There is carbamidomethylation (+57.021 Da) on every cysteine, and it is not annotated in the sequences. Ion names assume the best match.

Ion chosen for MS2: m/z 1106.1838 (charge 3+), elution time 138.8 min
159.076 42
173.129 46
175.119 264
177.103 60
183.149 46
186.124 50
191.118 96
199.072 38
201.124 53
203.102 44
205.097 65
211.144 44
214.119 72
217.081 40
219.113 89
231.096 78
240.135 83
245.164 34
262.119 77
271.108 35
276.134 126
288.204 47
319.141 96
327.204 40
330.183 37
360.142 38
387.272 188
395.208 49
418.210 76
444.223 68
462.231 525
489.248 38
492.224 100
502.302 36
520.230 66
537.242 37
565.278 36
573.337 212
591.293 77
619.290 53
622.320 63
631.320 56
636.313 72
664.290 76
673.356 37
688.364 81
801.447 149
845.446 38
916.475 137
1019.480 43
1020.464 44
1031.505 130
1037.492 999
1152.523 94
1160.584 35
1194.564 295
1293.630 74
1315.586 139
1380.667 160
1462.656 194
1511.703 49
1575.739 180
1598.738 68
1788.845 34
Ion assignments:
175.119  y1
203.102  a2
231.096  b2
288.204  y2
360.142  b3
387.272  y3
502.302  y4
573.337  y5
622.320  b11-H2O++
631.320  b11++
673.356  int PIFSLD
688.364  y6
801.447  y7
845.446  b7
916.475  y8
1019.480  y19-H2O++
1031.505  y9
1160.584  b10
1194.564  y10
1293.630  y11
1380.667  y12
1511.703  y13
1598.738  y14
1788.845  b17-NH3
Candidate sequences:
- TEEKPIFSLDTVASAESMSVYDDIDADVLR (very high)
Calculated mass: 3315.5704 Da; Precursor error: -12.3 ppm; Bonds covered: 19 of 29; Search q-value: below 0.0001; Protein match: ATP synthase subunit gamma (ATP5F1C, A0ABI7YGW2); Location: 198-227; Protein's organism: Felis catus
Further peaks fit a co-eluting peptide: AFGFNVLFYDPYLSDGTER (2+), giving b2 219.113, b3 276.134, y4 462.231, b6 636.313, y6 664.290, y9 1037.492, y10 1152.523, y11 1315.586, y12 1462.656, y13 1575.739

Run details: The sample derives from Felis catus. The sample: material: brain tissue; health: healthy. Peptides were produced with trypsin as the protease. Instrument: Q Exactive HF, HCD.